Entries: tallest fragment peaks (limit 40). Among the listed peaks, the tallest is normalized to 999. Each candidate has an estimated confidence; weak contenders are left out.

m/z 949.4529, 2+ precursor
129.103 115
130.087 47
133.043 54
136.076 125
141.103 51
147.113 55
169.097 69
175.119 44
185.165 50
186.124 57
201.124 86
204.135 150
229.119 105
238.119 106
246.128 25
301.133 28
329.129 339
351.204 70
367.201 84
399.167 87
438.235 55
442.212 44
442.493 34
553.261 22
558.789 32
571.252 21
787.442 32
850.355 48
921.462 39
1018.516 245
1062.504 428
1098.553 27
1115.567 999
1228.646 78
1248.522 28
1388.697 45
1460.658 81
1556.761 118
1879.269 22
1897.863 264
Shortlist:
1. IVGFRVDC[+57.0215]DPWDAYGK 0.90
PTMs: carbamidomethylation on C8
Elemental formula: C86H124N22O25S
Matched intensity: 33%
Cleavages seen: 7 of 15
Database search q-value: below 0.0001
From protein: Flagellar filament outer layer protein FlaA (FUT82_03555, A0A0B7GZY4)
Protein positions: 207-222
Precursor neutral mass: 1896.891 Da
Order not shown by the fragments: I1-D7, C8-D9, P10-W11
Peak identities:
129.103 115 y1-H2O
130.087 47 y1-NH3
133.043 54 Imm-C(cam)
136.076 125 Imm-Y
141.103 51 ?
147.113 55 y1
169.097 69 ?
175.119 44 ?
185.165 50 a2
186.124 57 y2-H2O
201.124 86 ?
204.135 150 y2
229.119 105 ?
238.119 106 ?
246.128 25 ?
301.133 28 ?
329.129 339 ?
351.204 70 ?
367.201 84 y3
399.167 87 internal DPW
438.235 55 y4
442.212 44 ?
442.493 34 ?
553.261 22 y5
558.789 32 ?
571.252 21 ?
787.442 32 b7
850.355 48 ?
921.462 39 ?
1018.516 245 ?
1062.504 428 b9
1098.553 27 ?
1115.567 999 ?
1228.646 78 ?
1248.522 28 ?
1388.697 45 ?
1460.658 81 b12
1556.761 118 ?
1879.269 22 ?
1897.863 264 ?

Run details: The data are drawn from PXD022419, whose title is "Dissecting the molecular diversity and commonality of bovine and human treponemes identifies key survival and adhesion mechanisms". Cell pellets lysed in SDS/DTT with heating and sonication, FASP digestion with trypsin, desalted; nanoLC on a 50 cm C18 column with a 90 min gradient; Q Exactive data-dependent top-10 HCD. Proteins were cut into peptides with trypsin. The spectra were recorded on Q Exactive.